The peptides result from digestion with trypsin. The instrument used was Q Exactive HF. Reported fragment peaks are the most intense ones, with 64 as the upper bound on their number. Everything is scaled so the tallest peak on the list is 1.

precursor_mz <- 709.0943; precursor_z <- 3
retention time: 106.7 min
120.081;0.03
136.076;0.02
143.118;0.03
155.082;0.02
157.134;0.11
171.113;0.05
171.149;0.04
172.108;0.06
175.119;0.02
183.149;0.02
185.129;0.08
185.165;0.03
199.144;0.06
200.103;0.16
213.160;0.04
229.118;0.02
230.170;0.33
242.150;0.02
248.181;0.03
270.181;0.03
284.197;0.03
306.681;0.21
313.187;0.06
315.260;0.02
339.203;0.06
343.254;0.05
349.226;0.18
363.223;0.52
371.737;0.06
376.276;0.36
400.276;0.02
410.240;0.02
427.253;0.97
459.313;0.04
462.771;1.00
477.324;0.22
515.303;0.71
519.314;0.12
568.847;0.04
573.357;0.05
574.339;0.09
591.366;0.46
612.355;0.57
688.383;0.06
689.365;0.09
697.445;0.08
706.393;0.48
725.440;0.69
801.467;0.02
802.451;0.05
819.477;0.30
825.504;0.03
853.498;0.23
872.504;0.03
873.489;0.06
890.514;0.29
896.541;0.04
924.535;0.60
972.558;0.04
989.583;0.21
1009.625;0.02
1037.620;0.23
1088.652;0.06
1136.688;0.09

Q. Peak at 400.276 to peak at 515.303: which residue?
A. The observed gap, 115.027, agrees with the residue mass of aspartate (D), 115.027.

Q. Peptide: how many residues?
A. 16 amino acid residues.

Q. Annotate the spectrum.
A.
376.28,y1
477.32,y2
591.37,y3
706.39,y4
819.48,y5
410.24,y5 2+
890.51,y6
989.58,y7
1088.65,y8
343.25,b1
400.28,b2
515.30,b3
612.36,b4
725.44,b5
853.50,b6
924.54,b7
1037.62,b8
1136.69,b9
459.31,y2-H2O
573.36,y3-H2O
574.34,y3-NH3
688.38,y4-H2O
689.37,y4-NH3
801.47,y5-H2O
802.45,y5-NH3
872.50,y6-H2O
873.49,y6-NH3
972.56,y7-NH3
315.26,a1
697.45,a5
825.50,a6
896.54,a7
1009.63,a8
143.12,VA-CO internal
157.13,AL-CO internal
171.11,VA internal
171.15,VV-CO internal
172.11,QA-CO internal
185.13,AL internal
185.17,LV-CO internal
199.14,VV internal
200.10,QA internal
213.16,LV internal
229.12,ID internal
242.15,IQ internal
270.18,VVA internal
284.20,ALV internal
313.19,IQA internal
339.20,PIQ internal
230.17,whole tag

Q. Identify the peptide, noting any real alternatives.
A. [TMT6plex]-IGDPIQALVVAIDNTK[TMT6plex] - high